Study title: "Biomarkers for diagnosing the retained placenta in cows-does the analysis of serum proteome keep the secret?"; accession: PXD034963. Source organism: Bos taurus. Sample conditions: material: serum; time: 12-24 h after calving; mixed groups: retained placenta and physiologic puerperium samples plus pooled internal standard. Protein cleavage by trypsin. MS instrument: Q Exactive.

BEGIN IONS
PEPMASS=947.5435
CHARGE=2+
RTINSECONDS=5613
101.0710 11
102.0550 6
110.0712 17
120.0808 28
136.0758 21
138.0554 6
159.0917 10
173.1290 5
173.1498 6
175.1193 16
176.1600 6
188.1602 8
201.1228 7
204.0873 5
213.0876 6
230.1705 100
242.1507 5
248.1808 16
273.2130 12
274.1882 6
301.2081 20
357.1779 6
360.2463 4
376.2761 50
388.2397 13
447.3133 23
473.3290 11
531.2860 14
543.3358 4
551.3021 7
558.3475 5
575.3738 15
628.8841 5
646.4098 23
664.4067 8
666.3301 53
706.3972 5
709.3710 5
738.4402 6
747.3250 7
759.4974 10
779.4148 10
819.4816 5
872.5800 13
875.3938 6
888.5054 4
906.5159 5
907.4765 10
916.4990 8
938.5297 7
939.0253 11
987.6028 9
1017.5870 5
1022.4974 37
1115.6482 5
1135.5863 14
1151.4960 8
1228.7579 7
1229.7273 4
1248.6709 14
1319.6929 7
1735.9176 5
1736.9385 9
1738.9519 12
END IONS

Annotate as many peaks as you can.
376.2761 (y(1)), 447.3133 (y(2)), 575.3738 (y(3)), 646.4098 (y(4)), 759.4974 (y(5)), 872.5800 (y(6)), 987.6028 (y(7)), 1115.6482 (y(8)), 1228.7579 (y(9)), 301.2081 (b(1)), 388.2397 (b(2)), 551.3021 (b(3)), 666.3301 (b(4)), 779.4148 (b(5)), 907.4765 (b(6)), 1022.4974 (b(7)), 1135.5863 (b(8)), 1248.6709 (b(9)), 1319.6929 (b(10)), 558.3475 (y(3)-NH3), 273.2130 (a(1)), 360.2463 (a(2)), 938.5297 (prec-H2O 2+), 939.0253 (prec-NH3 2+), 242.1507 (int. LQ), 357.1779 (int. DLQ), 101.0710 (Imm-Q), 136.0758 (Imm-Y), 230.1705 (tag ion)

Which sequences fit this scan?
[TMT6plex]-ASYDLQDLLAQAK[TMT6plex] (0.90)

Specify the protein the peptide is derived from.
Angiotensinogen (AGT, P01017), residues 379 to 391 (not unique: other genes encoding it, 1).

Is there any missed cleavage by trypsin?
It has none.

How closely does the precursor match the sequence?
That is an error of +5.9 ppm, since the calculated m/z is 947.5379.